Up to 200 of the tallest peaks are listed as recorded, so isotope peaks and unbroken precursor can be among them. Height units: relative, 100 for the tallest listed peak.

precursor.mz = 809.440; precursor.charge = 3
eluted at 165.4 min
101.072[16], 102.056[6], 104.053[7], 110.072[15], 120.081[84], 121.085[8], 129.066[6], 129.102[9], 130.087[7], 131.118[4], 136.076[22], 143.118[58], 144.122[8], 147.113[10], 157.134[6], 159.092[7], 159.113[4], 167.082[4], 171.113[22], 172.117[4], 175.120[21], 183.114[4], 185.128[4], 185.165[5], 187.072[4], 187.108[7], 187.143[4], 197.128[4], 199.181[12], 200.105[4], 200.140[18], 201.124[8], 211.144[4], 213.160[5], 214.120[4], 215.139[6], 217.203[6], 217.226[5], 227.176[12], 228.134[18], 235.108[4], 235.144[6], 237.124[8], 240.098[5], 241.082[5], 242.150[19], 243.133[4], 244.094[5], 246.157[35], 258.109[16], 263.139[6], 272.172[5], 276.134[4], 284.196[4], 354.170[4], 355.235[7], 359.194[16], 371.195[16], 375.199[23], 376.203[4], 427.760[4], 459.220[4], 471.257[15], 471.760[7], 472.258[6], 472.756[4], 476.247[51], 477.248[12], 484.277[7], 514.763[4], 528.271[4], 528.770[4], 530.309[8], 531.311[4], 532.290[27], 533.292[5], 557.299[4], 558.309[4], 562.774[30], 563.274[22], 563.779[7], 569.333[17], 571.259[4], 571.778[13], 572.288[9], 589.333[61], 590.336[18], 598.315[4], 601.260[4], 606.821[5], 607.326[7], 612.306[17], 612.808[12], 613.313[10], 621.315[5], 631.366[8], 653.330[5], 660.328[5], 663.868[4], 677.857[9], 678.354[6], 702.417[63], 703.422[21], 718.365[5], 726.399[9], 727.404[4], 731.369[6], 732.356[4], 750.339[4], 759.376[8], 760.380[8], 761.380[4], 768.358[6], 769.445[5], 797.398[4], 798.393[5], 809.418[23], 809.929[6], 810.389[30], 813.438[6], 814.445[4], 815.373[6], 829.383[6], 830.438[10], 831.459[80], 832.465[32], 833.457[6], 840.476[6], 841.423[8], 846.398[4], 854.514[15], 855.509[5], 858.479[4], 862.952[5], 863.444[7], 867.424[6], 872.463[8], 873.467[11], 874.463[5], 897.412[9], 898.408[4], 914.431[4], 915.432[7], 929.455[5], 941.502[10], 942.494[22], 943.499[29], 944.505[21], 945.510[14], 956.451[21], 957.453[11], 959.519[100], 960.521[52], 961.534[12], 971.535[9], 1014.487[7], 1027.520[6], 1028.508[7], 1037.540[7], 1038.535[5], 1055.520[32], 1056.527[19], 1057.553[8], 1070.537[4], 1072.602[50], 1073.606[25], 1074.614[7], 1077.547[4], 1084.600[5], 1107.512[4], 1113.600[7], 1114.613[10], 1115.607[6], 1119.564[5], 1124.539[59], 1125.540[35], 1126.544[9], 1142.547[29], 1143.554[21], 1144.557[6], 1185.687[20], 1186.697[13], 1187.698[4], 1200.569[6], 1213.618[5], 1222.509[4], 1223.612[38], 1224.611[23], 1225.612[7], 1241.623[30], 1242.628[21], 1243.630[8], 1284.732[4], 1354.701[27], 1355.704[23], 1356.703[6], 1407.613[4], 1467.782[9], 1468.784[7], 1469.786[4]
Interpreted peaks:
- 959.519: y(8)
- 120.081: imm F
- 831.459: y(7)
- 702.417: y(6)
- 589.333: y(5)
- 1124.539: b(10)-H2O
- 960.521: y(8) 13C
- 476.247: b(4)
- 1072.602: y(9)
- 1223.612: b(11)-H2O
- 1125.540: b(10)-H2O 13C
- 246.157: y(2)
- 832.465: y(7) 13C
- 1055.520: b(9)
- 562.774: b(10)-H2O^2
- 1241.623: b(11)
- 1142.547: b(10)
- 1354.701: b(12)
- 1073.606: y(9) 13C
- 375.199: b(3)
- 1224.611: b(11)-H2O 13C
- 1355.704: b(12) 13C
- 942.494: y(8)-NH3
- 563.274: b(10)-H2O^2 13C
- 956.451: b(8)
- 1143.554: b(10) 13C
- 703.422: y(6) 13C
- 1242.628: b(11) 13C
- 175.120: y(1)
- 1185.687: y(10)
- 242.150: int(LQ)
- 1056.527: b(9) 13C
- 200.140: a(2)
- 590.336: y(5) 13C
- 228.134: b(2)
- 612.306: b(11)-H2O^2
- 258.109: int(QE)
- 101.072: imm Q
- 371.195: int(LQE)
- 110.072: imm H
- 471.257: y(8)-H2O^2
- 571.778: b(10)^2
- 1186.697: y(10) 13C
- 612.808: b(11)-H2O^2 13C
- 199.181: int(LL-CO)
- 227.176: int(LL)
- 477.248: b(4) 13C
- 957.453: b(8) 13C
- 613.313: b(11)-H2O^2 13C2
- 941.502: y(8)-H2O
- 1467.782: b(13)
- 1126.544: b(10)-H2O 13C2
- 677.857: b(12)^2
- 726.399: b(6)
- 1243.630: b(11) 13C2
- 841.423: b(7)
- 121.085: imm F 13C
- 187.108: int(VS)
- 1225.612: b(11)-H2O 13C2
- 563.779: b(10)-H2O^2 13C2
- 1074.614: y(9) 13C2
- 355.235: int(LLQ)
- 1468.784: b(13) 13C
- 484.277: int(LLQE)
- 471.760: y(8)-H2O^2 13C
- 1027.520: a(9)
- 678.354: b(12)^2 13C
- 1144.557: b(10) 13C2
- 472.258: y(8)-H2O^2 13C2
- 1356.703: b(12) 13C2
- 215.139: int(IT)
- 102.056: imm E
- 621.315: b(11)^2
- 240.098: int(QE-H2O)
- 213.160: int(VL)
- 185.165: int(VL-CO)
- 1213.618: a(11)
- 862.952: b(15)^2
- 472.756: y(8)-H2O^2 13C3
- 376.203: b(3) 13C
- 459.220: b(4)-NH3
- 197.128: int(IT-H2O)
- 187.143: int(IT-CO)
- 159.113: int(VS-CO)
- 727.404: b(6) 13C
- 1187.698: y(10) 13C2
- 243.133: int(EI)
- 1469.786: b(13) 13C2
Candidate peptides:
1) NLFTHLDDVSVLLQEIITEAR (very high)
Mods: none
Elemental formula: C108H176N28O35
Share of listed intensity explained: 66%
Cleavages seen: 16 of 20
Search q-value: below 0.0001
Protein match: cGMP-dependent 3',5'-cyclic phosphodiesterase (PDE2A, O00408)
Position in protein: 402-422
Protein's organism: Homo sapiens
Precursor neutral mass: 2425.298 Da
Apparently also in the isolation window: AGVPMEVMGLMLGEFVDDYTVR (3+), giving b(2) 129.066, y(5) 653.330, y(6) 768.358, y(7) 867.424, y(8) 1014.487

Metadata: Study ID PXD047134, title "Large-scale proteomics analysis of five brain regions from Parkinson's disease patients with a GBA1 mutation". Taxonomy: Homo sapiens. The sample: material: brain tissue; clinical group: idiopathic Parkinson's disease. The proteins were cleaved with trypsin. Spectra were recorded on Q Exactive HF using HCD fragmentation.